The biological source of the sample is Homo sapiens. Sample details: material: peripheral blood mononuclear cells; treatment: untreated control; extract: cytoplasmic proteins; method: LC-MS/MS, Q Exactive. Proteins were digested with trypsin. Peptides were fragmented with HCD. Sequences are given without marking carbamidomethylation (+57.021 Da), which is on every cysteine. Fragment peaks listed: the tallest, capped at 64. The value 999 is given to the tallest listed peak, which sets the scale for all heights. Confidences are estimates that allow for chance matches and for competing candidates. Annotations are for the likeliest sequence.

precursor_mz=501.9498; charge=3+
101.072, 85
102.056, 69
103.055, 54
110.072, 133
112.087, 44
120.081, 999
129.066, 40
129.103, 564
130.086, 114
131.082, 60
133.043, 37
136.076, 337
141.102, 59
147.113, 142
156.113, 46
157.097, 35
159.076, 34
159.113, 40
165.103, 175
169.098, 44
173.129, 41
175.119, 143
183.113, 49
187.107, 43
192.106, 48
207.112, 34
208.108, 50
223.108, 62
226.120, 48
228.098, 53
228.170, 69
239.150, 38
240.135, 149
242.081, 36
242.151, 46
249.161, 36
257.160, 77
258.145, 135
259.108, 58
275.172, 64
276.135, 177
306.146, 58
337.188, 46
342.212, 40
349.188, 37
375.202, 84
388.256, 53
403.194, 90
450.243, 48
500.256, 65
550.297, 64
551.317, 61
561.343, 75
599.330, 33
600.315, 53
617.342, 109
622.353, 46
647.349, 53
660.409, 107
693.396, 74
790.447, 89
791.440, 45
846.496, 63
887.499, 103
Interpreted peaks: 147.113 y1 | 275.172 y2 | 388.256 y3 | 551.317 y4 | 622.353 y5 | 693.396 y6 | 790.447 y7 | 887.499 y8 | 276.135 b2 | 375.202 b3 | 617.342 b5 | 129.103 y1-H2O | 130.086 y1-NH3 | 257.160 y2-H2O | 258.145 y2-NH3 | 259.108 b2-NH3 | 599.330 b5-H2O | 600.315 b5-NH3 | 349.188 b6-NH3^2 | 141.102 internal-PA-CO | 169.098 internal-PA | 228.170 internal-VK | 240.135 internal-PAA | 242.151 internal-IQ | 306.146 internal-AAY | 337.188 internal-PPAA | 342.212 internal-VKN | 101.072 immonium Q | 120.081 immonium F | 136.076 immonium Y
Assignment: FQVKNPPAAYIQK, probability 99%
Mods: none; Chemical formula: C71H110N18O18; Theoretical neutral mass: 1502.8245 Da; Share of listed intensity explained: 66%; Cleavages seen: 10 of 12; From protein: Formin-like protein 1 (FMNL1, O95466); Neutral mass: 1502.828 Da; Order not fixed by the main ion series: F1-Q2, K4-N5